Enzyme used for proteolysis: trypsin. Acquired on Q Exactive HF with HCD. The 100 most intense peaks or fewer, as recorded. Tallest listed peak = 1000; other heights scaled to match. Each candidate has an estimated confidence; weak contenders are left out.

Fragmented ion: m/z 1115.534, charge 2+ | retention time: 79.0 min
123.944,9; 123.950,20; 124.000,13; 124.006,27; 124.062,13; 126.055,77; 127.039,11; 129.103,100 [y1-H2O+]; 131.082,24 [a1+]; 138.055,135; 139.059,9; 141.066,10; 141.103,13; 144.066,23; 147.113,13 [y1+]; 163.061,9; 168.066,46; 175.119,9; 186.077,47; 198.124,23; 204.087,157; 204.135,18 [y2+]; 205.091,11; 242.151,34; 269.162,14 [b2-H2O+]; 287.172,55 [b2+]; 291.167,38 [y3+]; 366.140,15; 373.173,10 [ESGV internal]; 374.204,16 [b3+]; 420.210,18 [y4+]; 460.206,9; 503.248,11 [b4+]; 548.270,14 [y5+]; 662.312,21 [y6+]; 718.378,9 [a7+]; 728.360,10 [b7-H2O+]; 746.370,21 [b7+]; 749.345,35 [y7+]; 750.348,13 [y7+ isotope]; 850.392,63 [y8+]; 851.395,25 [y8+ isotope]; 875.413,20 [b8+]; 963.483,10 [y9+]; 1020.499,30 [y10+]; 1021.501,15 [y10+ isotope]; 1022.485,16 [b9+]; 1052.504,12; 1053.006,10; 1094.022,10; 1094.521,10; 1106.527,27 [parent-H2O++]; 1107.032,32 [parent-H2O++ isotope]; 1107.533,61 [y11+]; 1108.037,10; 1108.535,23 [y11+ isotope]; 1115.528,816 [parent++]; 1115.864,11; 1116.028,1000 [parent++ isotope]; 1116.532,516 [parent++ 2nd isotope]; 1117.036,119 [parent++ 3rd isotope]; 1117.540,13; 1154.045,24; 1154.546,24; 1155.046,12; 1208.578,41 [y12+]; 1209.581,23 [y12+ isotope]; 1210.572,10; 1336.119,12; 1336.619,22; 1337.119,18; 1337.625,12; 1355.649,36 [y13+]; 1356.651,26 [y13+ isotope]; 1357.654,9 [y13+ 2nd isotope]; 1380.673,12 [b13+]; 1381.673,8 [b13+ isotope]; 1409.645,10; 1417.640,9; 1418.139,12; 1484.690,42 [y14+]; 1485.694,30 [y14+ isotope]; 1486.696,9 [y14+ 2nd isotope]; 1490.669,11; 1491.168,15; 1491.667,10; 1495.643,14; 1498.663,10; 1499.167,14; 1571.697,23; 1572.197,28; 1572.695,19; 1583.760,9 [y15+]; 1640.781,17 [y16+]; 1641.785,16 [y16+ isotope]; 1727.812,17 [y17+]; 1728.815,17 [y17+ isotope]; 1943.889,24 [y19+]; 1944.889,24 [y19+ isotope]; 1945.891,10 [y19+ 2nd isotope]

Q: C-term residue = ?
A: K, that is, lysine.

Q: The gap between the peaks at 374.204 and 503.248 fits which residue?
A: Subtraction gives 129.044, which matches the residue mass of glutamate (E) (129.043).

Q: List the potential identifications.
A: [+57.0215]-TKSESGVEFTSGITSNQESGK
Conf.: 85%
Other contenders: n/a

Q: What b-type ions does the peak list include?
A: b2, b3, b4, b7, b8, b9 and b13.